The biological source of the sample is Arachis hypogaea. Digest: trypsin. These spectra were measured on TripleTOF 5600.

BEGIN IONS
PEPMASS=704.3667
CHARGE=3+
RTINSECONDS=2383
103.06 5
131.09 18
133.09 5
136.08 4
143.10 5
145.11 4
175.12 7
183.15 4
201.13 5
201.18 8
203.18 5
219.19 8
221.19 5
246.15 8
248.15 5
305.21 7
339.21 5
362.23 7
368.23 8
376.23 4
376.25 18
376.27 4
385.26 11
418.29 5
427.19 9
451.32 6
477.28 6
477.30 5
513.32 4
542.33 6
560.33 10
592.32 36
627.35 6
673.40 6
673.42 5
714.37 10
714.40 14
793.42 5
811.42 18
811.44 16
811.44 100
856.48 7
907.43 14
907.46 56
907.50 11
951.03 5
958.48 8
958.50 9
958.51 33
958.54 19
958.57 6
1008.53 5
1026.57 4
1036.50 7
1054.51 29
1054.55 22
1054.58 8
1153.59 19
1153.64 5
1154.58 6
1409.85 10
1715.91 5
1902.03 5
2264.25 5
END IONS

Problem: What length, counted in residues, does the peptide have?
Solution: The peptide has 16 residues.

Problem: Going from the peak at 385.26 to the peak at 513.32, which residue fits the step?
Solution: The spacing comes out at 128.06. That corresponds to glutamine (Q), residue mass 128.06.

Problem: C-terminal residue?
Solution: Arginine (R)

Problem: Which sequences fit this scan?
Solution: [+304.2054]-ATN[+0.9840]ISDFVFPSNQPLR
Reliability: very high, 99%

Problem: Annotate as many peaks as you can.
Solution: 175.12 (y1), 305.21 (whole tag), 368.23 (y3-NH3), 376.25 (b1), 385.26 (y3), 427.19 (int PSNQ), 477.30 (b2), 513.32 (y4), 592.32 (b3), 627.35 (y5), 714.40 (y6), 793.42 (y7-H2O), 811.44 (y7), 907.46 (b6), 958.51 (y8), 1054.55 (b7), 1153.59 (b8)

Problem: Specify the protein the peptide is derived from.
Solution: Tyrosinase copper-binding domain-containing protein (Ahy_B03g063277, A0A444ZWV1), residues 117 to 132; the same sequence is also encoded elsewhere (other genes: 1).